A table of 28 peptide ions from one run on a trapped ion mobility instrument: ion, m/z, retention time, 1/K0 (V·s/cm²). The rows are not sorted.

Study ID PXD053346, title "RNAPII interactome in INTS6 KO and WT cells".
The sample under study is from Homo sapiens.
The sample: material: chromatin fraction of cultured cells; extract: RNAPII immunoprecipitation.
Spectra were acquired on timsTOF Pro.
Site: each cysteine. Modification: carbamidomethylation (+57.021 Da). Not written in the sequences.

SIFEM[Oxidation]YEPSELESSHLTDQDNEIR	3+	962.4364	30.4	0.986
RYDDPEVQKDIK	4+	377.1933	10.8	0.715
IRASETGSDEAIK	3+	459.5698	8.7	0.753
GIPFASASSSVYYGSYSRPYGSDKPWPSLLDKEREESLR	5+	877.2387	30.6	1.048
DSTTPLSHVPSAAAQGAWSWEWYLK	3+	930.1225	41.5	0.986
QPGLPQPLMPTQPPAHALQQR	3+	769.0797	26.4	0.951
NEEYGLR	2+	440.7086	12.2	0.768
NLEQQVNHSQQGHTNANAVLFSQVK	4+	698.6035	20.4	0.901
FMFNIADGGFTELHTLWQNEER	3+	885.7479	42.7	0.966
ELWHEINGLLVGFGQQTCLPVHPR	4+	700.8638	41.1	0.907
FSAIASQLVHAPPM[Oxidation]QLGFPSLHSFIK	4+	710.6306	37.2	0.965
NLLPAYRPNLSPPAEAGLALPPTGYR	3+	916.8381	33.9	0.995
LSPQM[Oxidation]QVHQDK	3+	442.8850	7.3	0.713
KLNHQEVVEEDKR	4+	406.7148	6.1	0.724
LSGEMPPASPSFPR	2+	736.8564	23.3	0.972
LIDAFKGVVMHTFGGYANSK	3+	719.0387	32.5	0.902
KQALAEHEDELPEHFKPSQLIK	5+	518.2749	20.9	0.835
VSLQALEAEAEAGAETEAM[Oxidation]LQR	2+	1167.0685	38.1	1.232
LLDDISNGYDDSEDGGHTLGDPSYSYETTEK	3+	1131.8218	26.5	1.050
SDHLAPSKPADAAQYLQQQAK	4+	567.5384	19.1	0.861
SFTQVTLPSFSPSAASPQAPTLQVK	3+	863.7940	36.1	0.954
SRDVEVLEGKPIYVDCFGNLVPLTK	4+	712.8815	34.1	0.975
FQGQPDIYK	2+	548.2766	16.4	0.842
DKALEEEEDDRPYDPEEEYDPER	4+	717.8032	19.2	0.847
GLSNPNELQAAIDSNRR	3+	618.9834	22.0	0.869
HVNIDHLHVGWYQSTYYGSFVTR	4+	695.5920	28.8	0.929
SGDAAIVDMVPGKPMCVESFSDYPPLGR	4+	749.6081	36.1	0.985
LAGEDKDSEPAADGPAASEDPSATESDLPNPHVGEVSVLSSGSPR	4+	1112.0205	26.1	0.948